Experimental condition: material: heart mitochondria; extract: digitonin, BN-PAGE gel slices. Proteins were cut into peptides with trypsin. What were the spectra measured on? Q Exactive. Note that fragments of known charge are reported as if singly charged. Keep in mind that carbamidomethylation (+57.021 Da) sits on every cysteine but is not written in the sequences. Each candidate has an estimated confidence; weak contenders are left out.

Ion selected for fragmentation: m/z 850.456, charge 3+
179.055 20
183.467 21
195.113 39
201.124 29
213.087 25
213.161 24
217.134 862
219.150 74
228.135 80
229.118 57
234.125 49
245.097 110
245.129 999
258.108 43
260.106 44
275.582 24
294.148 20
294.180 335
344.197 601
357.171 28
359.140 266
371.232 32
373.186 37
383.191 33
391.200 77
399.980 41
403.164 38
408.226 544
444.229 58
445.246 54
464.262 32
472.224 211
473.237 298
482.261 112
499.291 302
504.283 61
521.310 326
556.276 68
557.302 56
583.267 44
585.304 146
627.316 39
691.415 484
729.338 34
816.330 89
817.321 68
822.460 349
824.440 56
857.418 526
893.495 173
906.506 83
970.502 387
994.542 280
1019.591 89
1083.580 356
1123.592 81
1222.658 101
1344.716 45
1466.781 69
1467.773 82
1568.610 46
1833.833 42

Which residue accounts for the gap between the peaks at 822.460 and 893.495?
The match is alanine (A): gap 71.035, residue mass 71.037.

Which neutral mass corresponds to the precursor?
Neutral mass: 2548.346 Da; formula: (m/z − 1.00728) × 3.

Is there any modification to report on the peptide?
Yes. Present: oxidation on M6.

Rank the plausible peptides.
KLEQPM[+15.9949]NLIPFVETAMGLLNFK (0.99)

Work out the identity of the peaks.
y2 294.180
y3 408.226
y4 521.310
y6 691.415
y7 822.460
y8 893.495
y9 994.542
y10 1123.592
y11 1222.658
y13 1466.781
b3 371.232
b4 499.291
b7 857.418
b8 970.502
b9 1083.580
y3-NH3 391.200
y4-NH3 504.283
b4-NH3 482.261
b8-CH4SO 906.506
b9-CH4SO 1019.591
internal VE-CO 201.124
internal PF-CO 217.134
internal NL 228.135
internal VE 229.118
internal PM[+15.9949] 245.097
internal PF 245.129
internal EQ 258.108
internal AMG 260.106
internal PFV 344.197
internal PM[+15.9949]N 359.140
internal PM[+15.9949]NL 472.224
y13 iso1 1467.773

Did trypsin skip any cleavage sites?
Count: 1. Location: after K1.

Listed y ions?
y2, y3, y4, y6, y7, y8, y9, y10, y11 and y13.